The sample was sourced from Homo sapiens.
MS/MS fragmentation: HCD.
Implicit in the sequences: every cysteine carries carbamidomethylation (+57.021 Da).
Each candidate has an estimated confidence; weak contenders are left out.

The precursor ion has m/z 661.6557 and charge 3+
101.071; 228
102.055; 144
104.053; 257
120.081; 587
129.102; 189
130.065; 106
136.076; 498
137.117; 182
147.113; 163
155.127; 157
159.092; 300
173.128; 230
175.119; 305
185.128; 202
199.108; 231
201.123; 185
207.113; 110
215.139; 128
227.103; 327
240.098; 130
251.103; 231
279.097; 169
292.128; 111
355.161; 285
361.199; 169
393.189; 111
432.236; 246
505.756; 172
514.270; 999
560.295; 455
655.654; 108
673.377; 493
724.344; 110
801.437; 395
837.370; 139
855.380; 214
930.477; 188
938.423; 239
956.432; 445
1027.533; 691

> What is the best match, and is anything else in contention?
TPGHIMSMTPEQLQAWR
Probability correct: 99%

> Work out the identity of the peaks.
101.071 Imm-Q, 102.055 Imm-E, 104.053 Imm-M, 159.092 Imm-W, 175.119 y1, 199.108 b2, 227.103 internal PE, 355.161 internal PEQ, 361.199 y2, 393.189 b4, 432.236 y3, 505.756 y8-NH3 2+, 514.270 y8 2+, 560.295 y4, 655.654 parent-H2O 3+, 673.377 y5, 724.344 b7, 801.437 y6, 837.370 b8-H2O, 855.380 b8, 930.477 y7, 938.423 b9-H2O, 956.432 b9, 1027.533 y8

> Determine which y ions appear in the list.
y1, y2, y3, y4, y5, y6, y7 and y8.

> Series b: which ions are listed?
b2, b4, b7, b8 and b9.

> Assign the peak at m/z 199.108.
Assignment for m/z 199.108: b2, i.e. the first 2 residues (TP), charge 1+.